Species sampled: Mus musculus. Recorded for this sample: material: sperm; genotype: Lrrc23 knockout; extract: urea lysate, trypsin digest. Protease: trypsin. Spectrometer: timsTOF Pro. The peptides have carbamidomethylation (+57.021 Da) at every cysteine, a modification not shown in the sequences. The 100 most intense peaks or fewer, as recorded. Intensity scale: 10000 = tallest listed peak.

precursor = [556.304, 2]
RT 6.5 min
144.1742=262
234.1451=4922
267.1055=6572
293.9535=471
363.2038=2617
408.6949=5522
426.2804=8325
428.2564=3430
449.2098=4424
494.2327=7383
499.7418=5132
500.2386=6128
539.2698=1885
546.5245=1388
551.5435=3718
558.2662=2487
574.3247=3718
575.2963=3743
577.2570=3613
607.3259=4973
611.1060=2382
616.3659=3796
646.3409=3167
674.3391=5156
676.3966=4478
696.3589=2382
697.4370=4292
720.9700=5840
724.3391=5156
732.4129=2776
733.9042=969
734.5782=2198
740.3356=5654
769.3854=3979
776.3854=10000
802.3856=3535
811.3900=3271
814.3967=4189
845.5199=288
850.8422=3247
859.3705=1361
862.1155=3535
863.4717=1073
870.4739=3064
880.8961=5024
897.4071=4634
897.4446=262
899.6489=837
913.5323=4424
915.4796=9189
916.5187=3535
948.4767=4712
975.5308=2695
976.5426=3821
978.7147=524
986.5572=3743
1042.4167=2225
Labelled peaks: no assignments
Possible identities: none found
Measured neutral mass: 1110.593 Da